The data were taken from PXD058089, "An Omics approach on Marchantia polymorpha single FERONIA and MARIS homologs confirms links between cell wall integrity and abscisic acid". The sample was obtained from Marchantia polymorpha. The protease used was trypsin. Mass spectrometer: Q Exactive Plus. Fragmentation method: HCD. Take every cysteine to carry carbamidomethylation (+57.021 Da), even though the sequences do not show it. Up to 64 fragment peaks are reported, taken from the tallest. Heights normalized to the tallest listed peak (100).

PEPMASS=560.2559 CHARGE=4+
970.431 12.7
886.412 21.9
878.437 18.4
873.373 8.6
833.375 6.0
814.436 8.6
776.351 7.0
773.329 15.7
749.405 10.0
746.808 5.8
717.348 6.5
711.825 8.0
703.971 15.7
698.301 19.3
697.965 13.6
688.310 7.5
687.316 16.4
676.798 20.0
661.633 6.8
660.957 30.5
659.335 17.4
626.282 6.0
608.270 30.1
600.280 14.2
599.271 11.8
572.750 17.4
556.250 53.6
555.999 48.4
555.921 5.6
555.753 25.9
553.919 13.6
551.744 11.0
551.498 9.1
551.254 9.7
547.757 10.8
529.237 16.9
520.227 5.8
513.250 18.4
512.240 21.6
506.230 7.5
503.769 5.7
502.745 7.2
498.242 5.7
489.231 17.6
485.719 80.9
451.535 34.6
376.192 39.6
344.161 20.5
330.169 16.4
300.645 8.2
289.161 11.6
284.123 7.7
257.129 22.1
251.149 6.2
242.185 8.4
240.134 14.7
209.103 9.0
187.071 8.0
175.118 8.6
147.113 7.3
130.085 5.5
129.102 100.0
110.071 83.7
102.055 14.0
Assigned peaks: 110.071 -> immonium H, 485.719 -> y10²⁺, 556.250 -> p-NH3⁴⁺ M+1, 555.999 -> p-NH3⁴⁺, 376.192 -> y4, 451.535 -> y14³⁺, 660.957 -> y20³⁺, 608.270 -> y13²⁺, 555.753 -> p-H2O⁴⁺, 257.129 -> y5²⁺, 886.412 -> b8, 512.240 -> b9²⁺, 344.161 -> y7²⁺, 676.798 -> y14²⁺, 513.250 -> y5, 489.231 -> y15³⁺, 572.750 -> y12²⁺, 529.237 -> y11²⁺, 687.316 -> y7, 703.971 -> y21³⁺, 773.329 -> b7, 240.134 -> b2-H2O, 600.280 -> y6, 102.055 -> immonium E, 970.431 -> y10, 289.161 -> y3, 547.757 -> b10²⁺, 209.103 -> int. HA, 175.118 -> y1, 873.373 -> y9, 300.645 -> y6²⁺, 711.825 -> b14²⁺, 187.071 -> int. EG, 284.123 -> int. PGE, 776.351 -> b15²⁺, 251.149 -> int. LH, 833.375 -> y17²⁺, 520.227 -> y11-H2O²⁺, 555.921 -> y17³⁺
Proposed sequence: KEGEEAELHASSPGESSHSGGR
Assignment confidence: 99%
Alternatives: n/a
PTMs: none; Precursor mass error: +0.0 ppm; Explained intensity: 71%; Bonds covered: 17 of 21; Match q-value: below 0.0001; Taxon: Marchantia polymorpha; Observed mass: 2236.994 Da; Order not fixed by the main ion series: G3-E5, A6-E7